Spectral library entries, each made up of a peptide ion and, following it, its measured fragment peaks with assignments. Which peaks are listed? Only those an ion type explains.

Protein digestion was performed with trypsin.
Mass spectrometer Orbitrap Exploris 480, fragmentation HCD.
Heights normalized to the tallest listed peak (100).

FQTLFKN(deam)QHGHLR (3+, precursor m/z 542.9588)
1) 101.071:10 = Imm-Q
2) 110.072:8 = Imm-H
3) 120.081:100 = Imm-F
4) 175.119:12 = y1
5) 187.145:11 = int. TL-CO
6) 215.139:8 = int. TL
7) 259.109:11 = b2-NH3
8) 276.136:25 = b2
9) 276.172:10 = int. FK
10) 310.175:10 = y5(2+)
11) 359.171:4 = b3-H2O
12) 365.693:13 = y6-NH3(2+)
13) 374.208:6 = y6(2+)
14) 377.183:6 = b3
15) 431.717:9 = y7(2+)
16) 482.283:16 = y4
17) 495.766:13 = y8(2+)
18) 536.952:7 = parent-H2O(3+)
19) 537.286:9 = parent-H2O(3+) M+1
20) 569.300:23 = y9(2+)
21) 619.343:13 = y5
22) 625.841:13 = y10(2+)
23) 667.361:5 = y11-H2O(2+)
24) 667.859:6 = y11-NH3(2+)
25) 676.366:48 = y11(2+)
26) 731.885:11 = y12-NH3(2+)
27) 740.394:5 = y12(2+)
28) 747.403:17 = y6
29) 862.429:29 = y7
30) 880.459:5 = b7
31) 990.524:7 = y8
32) 1137.586:4 = y9
Certainty: 0.99

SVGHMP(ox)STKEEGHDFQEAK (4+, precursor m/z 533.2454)
1) 101.071:9 = Imm-Q
2) 102.055:24 = Imm-E
3) 104.053:4 = Imm-M
4) 110.072:18 = Imm-H
5) 120.081:5 = Imm-F
6) 129.103:61 = y1-H2O
7) 130.087:10 = y1-NH3
8) 147.113:17 = y1
9) 159.113:100 = a2
10) 167.094:8 = int. GH-CO
11) 187.108:17 = b2
12) 195.088:37 = int. GH
13) 218.150:23 = y2
14) 326.128:17 = int. GHM
15) 381.188:5 = b4
16) 466.218:5 = y8(2+)
17) 486.719:17 = y17(4+)
18) 486.970:17 = y17(4+) M+1
19) 503.548:5 = b14(3+)
20) 511.487:5 = y18(4+)
21) 511.736:5 = y18(4+) M+1
22) 512.225:7 = b5
23) 540.250:6 = y14(3+)
24) 586.256:8 = y10-H2O(2+)
25) 595.263:10 = y10(2+)
26) 622.319:12 = y5
27) 629.621:9 = y16(3+)
28) 638.272:4 = b17(3+)
29) 648.625:38 = y17(3+)
30) 709.825:4 = y12(2+)
31) 737.344:13 = y6
32) 753.342:5 = y13(2+)
33) 800.865:4 = y14-H2O(2+)
34) 809.873:28 = y14(2+)
35) 810.373:31 = y14(2+) M+1
36) 875.393:18 = y15(2+)
37) 931.432:4 = y8
Certainty: 0.90
Runners-up: SVGHM(ox)PSTKEEGHDFQEAK 0.05